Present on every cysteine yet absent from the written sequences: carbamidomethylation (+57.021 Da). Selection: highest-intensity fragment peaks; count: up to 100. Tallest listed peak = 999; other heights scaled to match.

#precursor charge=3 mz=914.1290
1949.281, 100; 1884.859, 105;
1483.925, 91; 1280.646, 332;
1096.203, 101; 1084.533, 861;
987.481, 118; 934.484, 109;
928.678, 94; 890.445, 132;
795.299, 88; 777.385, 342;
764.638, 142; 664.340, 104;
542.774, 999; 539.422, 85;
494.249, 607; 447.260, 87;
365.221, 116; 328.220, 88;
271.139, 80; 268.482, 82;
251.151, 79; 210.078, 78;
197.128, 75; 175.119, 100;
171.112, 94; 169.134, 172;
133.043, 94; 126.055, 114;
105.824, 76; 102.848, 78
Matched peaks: 175.119: y1, 664.340: y6, 890.445: y8, 987.481: y9, 494.249: y9(2+), 1084.533: y10, 542.774: y10(2+), 1280.646: y12, 197.128: b2, 934.484: b10, 169.134: a2, 133.043: Imm-C(cam)
Top candidate: VPPLQSSGPACPTPAPVPPPEAPSSFR
Confidence: 90%
Close rivals: none close
Molecular formula: C123H190N32O37S
Calculated mass: 2739.3690 Da
Error: -1.4 ppm
Explained intensity: 64%
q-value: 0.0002
Source protein: Proline-, glutamic acid- and leucine-rich protein 1 (Pelp1, Q9DBD5)
Residues: 636-662
Measured neutral mass: 2739.365 Da
Order not shown by the fragments: V1-P2, P3-A10, C11-A15, P16-V17, P20-E21, A22-F26

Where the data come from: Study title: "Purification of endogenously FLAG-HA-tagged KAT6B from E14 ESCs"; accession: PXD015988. The sample derives from Mus musculus. Experimental condition: strain: E14 embryonic stem cells; material: nuclear extract; genotype: endogenous N-terminal FLAG-HA-tagged Kat6b; treatment: FLAG affinity purification, bait KAT6B; extract: anti-FLAG pull-down eluate, in-gel trypsin digest. Proteins were digested with trypsin. Spectra were recorded on Orbitrap Fusion Lumos using HCD fragmentation.